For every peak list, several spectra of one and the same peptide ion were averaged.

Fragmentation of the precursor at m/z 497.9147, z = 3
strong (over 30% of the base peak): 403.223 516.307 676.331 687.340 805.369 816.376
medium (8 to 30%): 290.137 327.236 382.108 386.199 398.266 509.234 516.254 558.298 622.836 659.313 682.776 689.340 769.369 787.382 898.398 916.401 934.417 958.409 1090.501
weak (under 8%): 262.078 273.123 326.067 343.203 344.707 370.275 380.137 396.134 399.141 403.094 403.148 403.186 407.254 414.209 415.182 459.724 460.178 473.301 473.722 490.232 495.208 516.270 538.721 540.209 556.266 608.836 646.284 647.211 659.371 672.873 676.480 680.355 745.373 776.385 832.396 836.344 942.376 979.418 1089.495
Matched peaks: 290.137 is y2 +DR | 403.223 is y3 +I | 516.307 is y4 +L | 676.331 is y5 +C[+57.0215] | 805.369 is y6 +E | 403.186 is y6++ | 934.417 is y7 +E | 327.236 is b3 +KVV | 398.266 is b4 +A | 558.298 is b5 +C[+57.0215] | 687.340 is b6 +E | 816.376 is b7 +E | 1089.495 is b9 +C[+57.0215]L | 659.313 is b11++ +ID | 273.123 is y2-NH3 | 386.199 is y3-NH3 | 787.382 is y6-H2O | 916.401 is y7-H2O | 538.721 is y8-H2O++ | 958.409 is b8-H2O | 370.275 is a4 | 460.178 is internal VAC[+57.0215]E
Best hit: KVVAC[+57.0215]EEC[+57.0215]LIDR
Confidence: 0.99
Chemical formula: C61H106N18O21S2 | Calculated monoisotopic mass: 1490.7221 Da | Bonds covered: 9 of 11 | Stretches of unproven order: K1-V3

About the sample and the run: The biological material was derived from Zea mays. These are CID spectra.